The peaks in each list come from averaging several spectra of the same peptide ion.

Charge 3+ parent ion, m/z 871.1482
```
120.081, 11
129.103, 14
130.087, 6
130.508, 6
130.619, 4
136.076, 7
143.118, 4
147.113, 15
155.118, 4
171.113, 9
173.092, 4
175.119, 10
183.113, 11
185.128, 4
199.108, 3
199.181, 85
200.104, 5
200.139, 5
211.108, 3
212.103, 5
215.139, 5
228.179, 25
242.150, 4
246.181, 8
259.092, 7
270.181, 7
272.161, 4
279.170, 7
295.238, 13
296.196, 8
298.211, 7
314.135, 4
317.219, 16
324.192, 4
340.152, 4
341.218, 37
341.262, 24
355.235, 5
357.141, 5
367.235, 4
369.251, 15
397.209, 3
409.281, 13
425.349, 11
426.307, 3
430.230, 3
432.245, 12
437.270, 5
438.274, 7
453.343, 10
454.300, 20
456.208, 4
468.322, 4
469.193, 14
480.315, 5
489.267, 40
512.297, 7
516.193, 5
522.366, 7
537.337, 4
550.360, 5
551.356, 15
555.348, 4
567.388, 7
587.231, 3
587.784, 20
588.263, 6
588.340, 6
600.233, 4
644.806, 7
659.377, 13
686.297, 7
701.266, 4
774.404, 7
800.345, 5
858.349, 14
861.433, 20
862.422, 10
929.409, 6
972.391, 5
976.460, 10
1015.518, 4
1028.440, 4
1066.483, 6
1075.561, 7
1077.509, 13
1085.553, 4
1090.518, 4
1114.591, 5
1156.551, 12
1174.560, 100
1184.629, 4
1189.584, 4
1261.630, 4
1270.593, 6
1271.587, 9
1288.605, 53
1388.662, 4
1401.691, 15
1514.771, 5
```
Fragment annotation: 147.113 is y1 +K, 246.181 is y2 +V, 317.219 is y3 +A, 432.245 is y4 +N[Deamidated], 489.267 is y5 +G, 588.340 is y6 +V, 659.377 is y7 +A, 774.404 is y8 +D, 861.433 is y9 +S, 976.460 is y10 +D, 1077.509 is y11 +T, 1174.560 is y12 +P, 587.784 is y12^2, 1288.605 is y13 +N, 644.806 is y13^2, 1401.691 is y14 +I, 1514.771 is y15 +L, 129.103 is y1-H2O, 130.087 is y1-NH3, 1156.551 is y12-H2O, 1270.593 is y13-H2O, 1271.587 is y13-NH3, 211.108 is b2-H2O, 314.135 is int(PTD), 341.218 is int(LIN), 438.274 is int(LINP), 453.343 is int(ILLI), 454.300 is int(LLIN), 516.193 is int(PTDSD), 587.231 is int(PTDSDA), 862.422 is y9 iso1
Best hit: DLTVRGTKILLINPTDSDAVGN[Deamidated]AVK, 99%
Molecular formula: C113H195N31O39
Theoretical neutral mass: 2610.4228 Da
Intensity explained: 48%
Taxon: Escherichia coli
Order not shown by the fragments: D1-L10

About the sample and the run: The sample originates from Escherichia coli. Peptides were fragmented with HCD.